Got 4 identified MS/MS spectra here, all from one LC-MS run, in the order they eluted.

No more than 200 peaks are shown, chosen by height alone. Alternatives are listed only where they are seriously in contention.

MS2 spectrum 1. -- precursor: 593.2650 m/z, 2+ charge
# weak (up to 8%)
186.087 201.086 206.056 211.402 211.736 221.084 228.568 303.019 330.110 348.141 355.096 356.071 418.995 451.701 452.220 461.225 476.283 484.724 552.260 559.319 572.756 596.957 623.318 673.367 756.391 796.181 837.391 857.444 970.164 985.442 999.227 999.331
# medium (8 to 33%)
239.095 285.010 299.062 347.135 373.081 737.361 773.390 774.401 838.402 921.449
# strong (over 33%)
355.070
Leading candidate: AEM(+15.99)TNM(+15.99)STLR, probability 90%
Assigned peaks:
y4 476.283
y5 +M(+15.99) 623.318
y6 +N 737.361
y7 +T 838.402
y8 +M(+15.99) 985.442
b2 +AE 201.086
y5-CH4SO 559.319
y6-CH4SO 673.367
y8-CH4SO 921.449
b3-H2O 330.110

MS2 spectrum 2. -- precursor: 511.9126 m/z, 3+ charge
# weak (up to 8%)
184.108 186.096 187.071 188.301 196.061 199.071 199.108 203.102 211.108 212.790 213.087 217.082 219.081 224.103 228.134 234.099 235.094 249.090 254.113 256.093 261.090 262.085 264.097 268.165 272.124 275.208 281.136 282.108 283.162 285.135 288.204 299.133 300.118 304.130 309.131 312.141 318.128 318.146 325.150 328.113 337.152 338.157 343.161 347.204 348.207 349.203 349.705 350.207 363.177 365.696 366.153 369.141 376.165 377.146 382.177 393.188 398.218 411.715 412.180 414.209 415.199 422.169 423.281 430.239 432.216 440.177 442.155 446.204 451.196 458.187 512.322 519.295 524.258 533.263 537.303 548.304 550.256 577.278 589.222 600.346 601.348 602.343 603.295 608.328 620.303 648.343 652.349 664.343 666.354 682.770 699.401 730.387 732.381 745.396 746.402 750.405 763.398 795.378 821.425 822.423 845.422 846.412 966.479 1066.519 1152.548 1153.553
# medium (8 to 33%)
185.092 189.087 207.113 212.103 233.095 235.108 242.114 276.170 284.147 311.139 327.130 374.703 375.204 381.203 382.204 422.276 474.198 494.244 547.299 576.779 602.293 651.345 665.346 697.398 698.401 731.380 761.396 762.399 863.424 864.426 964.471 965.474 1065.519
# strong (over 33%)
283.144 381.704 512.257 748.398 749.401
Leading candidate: FYASTTDPNDFKK, probability 99%
Assigned peaks:
y2 +KK 275.208
y3 +F 422.276
y4 +D 537.303
y5 +N 651.345
y6 +P 748.398
y6(2+) 374.703
y7 +D 863.424
y7(2+) 432.216
y8 +T 964.471
y9 +T 1065.519
y9(2+) 533.263
y10 +S 1152.548
y10(2+) 576.779
b2 +FY 311.139
b3 +A 382.177
y4-H2O 519.295
y6-H2O 730.387
y6-H2O(2+) 365.696
y7-H2O 845.422
y9-H2O(2+) 524.258
b4-H2O 451.196
a2 283.144
internal PN-CO 184.108
internal DP-CO 185.092
internal ST 189.087
internal TD-H2O 199.071
internal TT 203.102
internal YA-CO 207.113
internal PN 212.103
internal DP 213.087
internal TD 217.082
internal YA 235.108
internal FK 276.170
internal TTD-H2O 300.118
internal TTD 318.128
internal DPN 327.130
internal NDF 377.146
internal DPND 442.155
internal PNDF 474.198
internal PNDFK 602.293
internal DP-CO iso1 186.096
a2 iso1 284.147
b2 iso1 312.141
y6(2+) iso1 375.204
y3 iso1 423.281
y10(2+) iso1 577.278
internal PNDFK iso1 603.295
y5 iso1 652.349
y6 iso1 749.401
y6 iso2 750.405
y7 iso1 864.426
y8 iso1 965.474
y8 iso2 966.479
y9 iso1 1066.519
y10 iso1 1153.553

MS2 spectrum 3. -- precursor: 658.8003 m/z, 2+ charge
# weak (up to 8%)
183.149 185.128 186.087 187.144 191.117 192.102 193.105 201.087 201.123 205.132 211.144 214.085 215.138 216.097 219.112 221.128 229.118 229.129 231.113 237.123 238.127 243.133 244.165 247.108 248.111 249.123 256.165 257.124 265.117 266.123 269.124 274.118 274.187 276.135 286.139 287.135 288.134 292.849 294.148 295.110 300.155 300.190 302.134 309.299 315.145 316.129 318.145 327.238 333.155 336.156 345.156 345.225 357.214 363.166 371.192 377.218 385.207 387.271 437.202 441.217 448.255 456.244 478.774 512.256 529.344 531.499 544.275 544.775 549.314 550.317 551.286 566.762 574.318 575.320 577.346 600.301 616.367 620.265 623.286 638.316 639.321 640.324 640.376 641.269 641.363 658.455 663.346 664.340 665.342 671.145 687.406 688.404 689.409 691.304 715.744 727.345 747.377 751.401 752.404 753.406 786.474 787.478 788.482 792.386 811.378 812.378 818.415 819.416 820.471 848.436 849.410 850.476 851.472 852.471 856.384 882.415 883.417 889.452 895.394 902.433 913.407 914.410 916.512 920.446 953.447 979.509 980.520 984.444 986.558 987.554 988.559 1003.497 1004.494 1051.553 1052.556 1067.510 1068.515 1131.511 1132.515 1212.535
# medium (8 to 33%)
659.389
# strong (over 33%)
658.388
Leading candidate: NAFAGESQAFM(+15.99)K, probability 99%
Assigned peaks:
y2 +M(+15.99)K 294.148
y3 +F 441.217
y4 +A 512.256
y6 +SQ 727.345
y7 +E 856.384
y8 +G 913.407
y9 +A 984.444
y10 +F 1131.511
b2 +NA 186.087
b3 +F 333.155
y2-H2O 276.135
y3-CH4SO 377.218
y4-CH4SO 448.255
y5-NH3 623.286
y6-CH4SO 663.346
y7-CH4SO 792.386
y8-CH4SO 849.410
y8-H2O 895.394
y9-CH4SO 920.446
y10-CH4SO 1067.510
b3-H2O 315.145
b3-NH3 316.129
internal SQA-H2O 269.124
internal SQA 287.135
y8 iso1 914.410
y10-CH4SO iso1 1068.515
y10 iso1 1132.515

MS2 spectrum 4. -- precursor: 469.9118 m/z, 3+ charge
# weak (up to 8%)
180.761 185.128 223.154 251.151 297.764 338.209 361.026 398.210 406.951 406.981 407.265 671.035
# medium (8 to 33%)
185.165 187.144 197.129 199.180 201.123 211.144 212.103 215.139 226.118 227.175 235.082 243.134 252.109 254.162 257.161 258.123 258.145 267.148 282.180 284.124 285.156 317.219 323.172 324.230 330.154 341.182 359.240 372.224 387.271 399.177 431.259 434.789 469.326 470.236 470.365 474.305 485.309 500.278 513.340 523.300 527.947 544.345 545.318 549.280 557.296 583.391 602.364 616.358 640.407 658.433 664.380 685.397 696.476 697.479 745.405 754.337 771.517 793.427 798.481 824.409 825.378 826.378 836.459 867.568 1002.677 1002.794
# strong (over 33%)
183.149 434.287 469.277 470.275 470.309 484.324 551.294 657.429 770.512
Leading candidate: FFNHLM(+15.99)QSIVR, probability 90%
Assigned peaks:
y3 +IVR 387.271
y4 +S 474.305
y5 +Q 602.364
y8(2+) +HLM(+15.99) 500.278
y9(2+) +N 557.296
y2-NH3 257.161
y6-CH4SO 685.397
y7-CH4SO 798.481
a2 267.148

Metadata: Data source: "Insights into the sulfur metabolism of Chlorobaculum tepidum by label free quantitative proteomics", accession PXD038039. Sample from Chlorobaculum tepidum TLS. The sample: material: whole cell lysate; time: 40 hours post incubation. The protein sample was treated with trypsin for digestion. Ion dissociation was performed by HCD.